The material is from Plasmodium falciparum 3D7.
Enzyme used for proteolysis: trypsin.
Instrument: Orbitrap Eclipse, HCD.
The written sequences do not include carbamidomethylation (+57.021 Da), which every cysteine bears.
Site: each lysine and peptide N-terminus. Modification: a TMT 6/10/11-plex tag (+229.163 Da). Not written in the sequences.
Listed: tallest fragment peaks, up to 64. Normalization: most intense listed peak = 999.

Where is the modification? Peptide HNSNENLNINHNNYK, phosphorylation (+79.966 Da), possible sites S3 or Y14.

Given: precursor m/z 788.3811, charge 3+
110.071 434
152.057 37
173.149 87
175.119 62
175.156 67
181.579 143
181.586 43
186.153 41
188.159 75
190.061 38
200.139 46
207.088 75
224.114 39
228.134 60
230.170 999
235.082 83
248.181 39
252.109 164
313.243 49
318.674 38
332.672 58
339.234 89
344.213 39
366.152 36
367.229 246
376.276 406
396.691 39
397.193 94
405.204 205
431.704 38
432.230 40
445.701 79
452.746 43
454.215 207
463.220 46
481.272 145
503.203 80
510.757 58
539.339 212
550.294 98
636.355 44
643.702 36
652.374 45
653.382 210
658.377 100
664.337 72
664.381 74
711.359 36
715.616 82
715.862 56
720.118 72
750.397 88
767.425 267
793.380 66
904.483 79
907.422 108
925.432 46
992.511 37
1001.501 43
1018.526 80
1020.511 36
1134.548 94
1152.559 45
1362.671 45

Modified at S3: HNS[+79.9663]NENLNINHNNYK. Evidence: y2 at 539.339, y3 at 653.382 and y4 at 767.425. Fits S3. Does not fit Y14.

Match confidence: high
Fragment assignments: {"230.170": "intact tag", "110.071": "imm(H)", "376.276": "y1", "767.425": "y4", "367.229": "b1", "539.339": "y2", "653.382": "y3", "454.215": "b6-H3PO4^2", "252.109": "int(NH)", "481.272": "b2", "907.422": "b6-H3PO4", "550.294": "b3-H3PO4", "1134.548": "b8-H3PO4", "397.193": "b5-H3PO4^2", "339.234": "a1", "750.397": "y4-NH3", "1018.526": "y6", "503.203": "b6^2", "904.483": "y5", "664.337": "b4-H3PO4", "793.380": "b5-H3PO4", "228.134": "int(NL)", "332.672": "b4-H3PO4^2", "510.757": "b7-H3PO4^2", "200.139": "int(NL-CO)", "636.355": "y3-NH3", "452.746": "y5^2", "1001.501": "y6-NH3", "224.114": "int(NH-CO)", "1020.511": "b7-H3PO4", "366.152": "int(NHN)"}